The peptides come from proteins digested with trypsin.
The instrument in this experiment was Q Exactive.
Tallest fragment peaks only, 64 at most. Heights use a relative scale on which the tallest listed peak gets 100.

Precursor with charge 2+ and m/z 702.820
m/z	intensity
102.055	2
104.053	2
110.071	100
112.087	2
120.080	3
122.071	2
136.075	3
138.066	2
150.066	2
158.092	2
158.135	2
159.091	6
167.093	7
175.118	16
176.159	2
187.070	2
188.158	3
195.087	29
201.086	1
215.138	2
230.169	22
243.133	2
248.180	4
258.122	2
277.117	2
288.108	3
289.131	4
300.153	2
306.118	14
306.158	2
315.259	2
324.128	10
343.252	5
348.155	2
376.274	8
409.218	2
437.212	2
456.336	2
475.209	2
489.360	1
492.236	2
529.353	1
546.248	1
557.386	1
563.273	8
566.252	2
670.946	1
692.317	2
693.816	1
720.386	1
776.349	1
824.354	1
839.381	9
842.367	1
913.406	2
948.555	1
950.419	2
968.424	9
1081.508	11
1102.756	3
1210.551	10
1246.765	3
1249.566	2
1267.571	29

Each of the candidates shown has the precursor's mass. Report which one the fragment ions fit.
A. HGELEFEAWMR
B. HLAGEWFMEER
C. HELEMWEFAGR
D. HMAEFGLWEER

HGELEFEAWMR, listed as A. Matched b and y ions by option: 16 for A, 2 for B, 2 for C and 2 for D.

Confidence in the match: near certain, 99%
Ions assigned:
ion	m/z
imm(H)	110.071
y10	1267.571
b2	195.087
y1	175.118
b3-H2O	306.118
y8	1081.508
b3	324.128
y9	1210.551
y7	968.424
y6	839.381
y4	563.273
a2	167.093
imm(W)	159.091
y2-NH3	289.131
imm(F)	120.080
y1-NH3	158.092
internal EL	243.133
y3	492.236
internal AW	258.122
internal GEL	300.153
b4	437.212
y2	306.158
internal EL-CO	215.138
y3-NH3	475.209
b8	913.406
imm(R-NH3)	112.087
internal EF	277.117
b5	566.252
y5	692.317
a4	409.218
imm(E)	102.055
y10-H2O	1249.566
y7-H2O	950.419
imm(M)	104.053
internal FEA	348.155
internal GE	187.070
y4-NH3	546.248
b7	842.367
precursor-H2O++	693.816
b7-H2O	824.354
internal EA	201.086